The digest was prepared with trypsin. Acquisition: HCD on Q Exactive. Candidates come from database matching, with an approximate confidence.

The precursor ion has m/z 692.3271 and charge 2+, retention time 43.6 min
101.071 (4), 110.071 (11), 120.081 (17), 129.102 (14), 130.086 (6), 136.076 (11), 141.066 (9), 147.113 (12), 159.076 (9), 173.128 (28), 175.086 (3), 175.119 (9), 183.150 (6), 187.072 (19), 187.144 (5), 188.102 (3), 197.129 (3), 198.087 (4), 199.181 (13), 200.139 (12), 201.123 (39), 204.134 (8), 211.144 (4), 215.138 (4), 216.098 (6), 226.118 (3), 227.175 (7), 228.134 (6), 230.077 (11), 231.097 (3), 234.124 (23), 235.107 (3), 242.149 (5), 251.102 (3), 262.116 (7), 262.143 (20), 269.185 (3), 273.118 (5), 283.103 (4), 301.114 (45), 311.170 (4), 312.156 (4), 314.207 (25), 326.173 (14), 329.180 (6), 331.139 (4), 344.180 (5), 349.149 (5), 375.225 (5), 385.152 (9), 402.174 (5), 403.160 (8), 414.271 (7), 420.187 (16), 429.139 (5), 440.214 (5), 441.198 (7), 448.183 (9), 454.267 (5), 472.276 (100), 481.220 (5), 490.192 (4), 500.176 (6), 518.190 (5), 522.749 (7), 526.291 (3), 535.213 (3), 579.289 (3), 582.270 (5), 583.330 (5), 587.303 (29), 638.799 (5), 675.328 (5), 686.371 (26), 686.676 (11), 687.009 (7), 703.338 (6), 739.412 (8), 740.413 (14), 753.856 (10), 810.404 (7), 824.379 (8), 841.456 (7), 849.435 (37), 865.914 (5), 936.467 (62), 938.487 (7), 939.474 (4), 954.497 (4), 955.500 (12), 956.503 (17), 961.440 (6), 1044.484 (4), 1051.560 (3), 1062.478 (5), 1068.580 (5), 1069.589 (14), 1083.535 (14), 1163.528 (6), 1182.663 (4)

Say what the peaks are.
472.28,y4
936.47,y8
301.11,b3
849.44,y7
587.30,y5
686.37,y6
187.07,b2
120.08,imm(F)
420.19,a4
129.10,y1-18
1083.54,y9
326.17,internal DPI
147.11,y1
230.08,internal DN
136.08,imm(Y)
159.08,a2
448.18,b4
441.20,internal DPID
130.09,y1-17
183.15,internal PI-28
454.27,y4-18
349.15,internal NFS
273.12,a3
375.23,y3
518.19,b5-17
312.16,internal VDP
211.14,internal PI
331.14,internal NFS-18
283.10,b3-18
251.10,internal SY
535.21,b5
235.11,internal FS

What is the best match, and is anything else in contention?
ADNFSYVDPIDK
Confidence: 0.99

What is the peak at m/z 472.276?
m/z 472.276 = y4; the last 4 residues (PIDK), charge 1+.

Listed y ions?
y1, y3, y4, y5, y6, y7, y8 and y9.